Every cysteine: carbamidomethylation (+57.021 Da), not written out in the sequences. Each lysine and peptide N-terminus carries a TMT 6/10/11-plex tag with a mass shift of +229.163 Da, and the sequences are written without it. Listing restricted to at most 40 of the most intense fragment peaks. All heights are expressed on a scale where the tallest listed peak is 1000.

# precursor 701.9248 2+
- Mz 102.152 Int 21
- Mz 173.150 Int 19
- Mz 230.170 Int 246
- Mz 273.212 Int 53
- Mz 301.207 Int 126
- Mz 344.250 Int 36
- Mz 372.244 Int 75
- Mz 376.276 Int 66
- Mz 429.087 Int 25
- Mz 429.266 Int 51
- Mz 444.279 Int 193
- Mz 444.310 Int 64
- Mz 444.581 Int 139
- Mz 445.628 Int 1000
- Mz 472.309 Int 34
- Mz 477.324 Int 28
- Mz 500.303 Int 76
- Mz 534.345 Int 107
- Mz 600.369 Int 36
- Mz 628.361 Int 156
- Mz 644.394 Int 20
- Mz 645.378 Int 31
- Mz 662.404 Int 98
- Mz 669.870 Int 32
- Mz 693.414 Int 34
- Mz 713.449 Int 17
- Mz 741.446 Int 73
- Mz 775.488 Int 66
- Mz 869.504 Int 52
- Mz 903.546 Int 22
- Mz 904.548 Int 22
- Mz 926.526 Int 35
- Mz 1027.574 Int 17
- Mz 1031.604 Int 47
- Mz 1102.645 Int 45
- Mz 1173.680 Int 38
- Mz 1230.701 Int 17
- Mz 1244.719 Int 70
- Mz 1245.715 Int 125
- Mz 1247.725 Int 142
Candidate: AAGAQIQGTK
Confidence: 0.99
Calculated monoisotopic mass: 1401.8346 Da
Precursor error: +0.3 ppm
Bonds covered: 9 of 9
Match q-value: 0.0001
Protein: proton-translocating NAD(P)(+) transhydrogenase (Nnt, A0A8I6A0P0)
Position in protein: 163-172
Organism: Rattus norvegicus
Fragment matches: 230.170 cleaved tag, 273.212 a1, 301.207 b1, 344.250 a2, 372.244 b2, 376.276 y1, 429.266 b3, 472.309 a4, 477.324 y2, 500.303 b4, 534.345 y3, 600.369 a5, 628.361 b5, 644.394 y4-18, 645.378 y4-17, 662.404 y4, 693.414 parent-17^2, 713.449 a6, 741.446 b6, 775.488 y5, 869.504 b7, 903.546 y6, 904.548 y6 isotope, 926.526 b8, 1027.574 b9, 1031.604 y8, 1102.645 y9

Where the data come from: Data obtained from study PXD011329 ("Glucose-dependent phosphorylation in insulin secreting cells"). The sample analysed here came from Rattus norvegicus. The sample: strain: INS-1E; material: cell lysate; medium: Krebs-Ringer bicarbonate HEPES buffer; multiplexed conditions: high glucose 16.7 mM and low glucose 2.5 mM at 5, 30 and 60 min. The protease used was trypsin. Analysis was carried out on LTQ Orbitrap Elite.